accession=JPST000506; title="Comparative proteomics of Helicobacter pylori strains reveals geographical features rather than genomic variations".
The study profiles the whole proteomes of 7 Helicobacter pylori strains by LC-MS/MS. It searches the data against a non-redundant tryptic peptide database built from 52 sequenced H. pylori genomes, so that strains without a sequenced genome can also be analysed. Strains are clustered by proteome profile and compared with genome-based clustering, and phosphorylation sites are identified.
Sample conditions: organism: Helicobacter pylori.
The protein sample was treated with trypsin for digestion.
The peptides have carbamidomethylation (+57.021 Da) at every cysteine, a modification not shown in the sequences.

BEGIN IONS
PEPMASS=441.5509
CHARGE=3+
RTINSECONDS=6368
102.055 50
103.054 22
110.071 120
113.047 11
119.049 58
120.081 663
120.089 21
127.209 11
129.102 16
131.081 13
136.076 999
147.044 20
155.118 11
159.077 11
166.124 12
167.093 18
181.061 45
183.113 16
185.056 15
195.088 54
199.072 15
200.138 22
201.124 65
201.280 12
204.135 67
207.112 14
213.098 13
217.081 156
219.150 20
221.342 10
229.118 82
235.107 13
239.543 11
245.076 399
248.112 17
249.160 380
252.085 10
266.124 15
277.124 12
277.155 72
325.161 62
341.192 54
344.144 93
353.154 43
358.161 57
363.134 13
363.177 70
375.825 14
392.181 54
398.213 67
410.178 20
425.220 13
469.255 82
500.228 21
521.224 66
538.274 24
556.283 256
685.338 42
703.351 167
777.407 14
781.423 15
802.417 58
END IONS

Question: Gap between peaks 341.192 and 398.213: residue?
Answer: The match is glycine (G): gap 57.021, residue mass 57.021.

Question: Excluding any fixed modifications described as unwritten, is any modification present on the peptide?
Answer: No, nothing to report.

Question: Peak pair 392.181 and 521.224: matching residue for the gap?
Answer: A difference of 129.043 is observed; it matches glutamate (E), residue mass 129.043.

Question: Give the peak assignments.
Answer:
m/z 204.135: y2
m/z 341.192: y3
m/z 398.213: y4
m/z 469.255: y5
m/z 556.283: y6
m/z 703.351: y7
m/z 802.417: y8
m/z 277.155: b2
m/z 392.181: b3
m/z 521.224: b4
m/z 129.102: y1-H2O
m/z 538.274: y6-H2O
m/z 685.338: y7-H2O
m/z 249.160: a2
m/z 131.081: int. SA-CO
m/z 159.077: int. SA
m/z 167.093: int. GH-CO
m/z 195.088: int. GH
m/z 201.124: int. ID-CO
m/z 207.112: int. FS-CO
m/z 217.081: int. DE-CO
m/z 229.118: int. ID
m/z 235.107: int. FS
m/z 245.076: int. DE
m/z 266.124: int. AGH
m/z 344.144: int. DEV
m/z 353.154: int. SAGH
m/z 358.161: int. IDE
m/z 102.055: immonium E
m/z 110.071: immonium H
m/z 120.081: immonium F
m/z 136.076: immonium Y

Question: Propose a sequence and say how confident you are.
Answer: YIDEVFSAGHGK (confidence 99%)

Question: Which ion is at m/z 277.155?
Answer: m/z 277.155, ion b2, the first 2 residues (YI), charge 1+.

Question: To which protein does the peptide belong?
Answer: NADPH quinone reductase MdaB (AA973_03455, A0A1A9H8E0, Helicobacter pylori), residues 81 to 92 (shared; other genes: 7).

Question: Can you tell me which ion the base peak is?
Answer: At m/z 136.076 the ion is immonium Y, which denotes the immonium ion of tyrosine.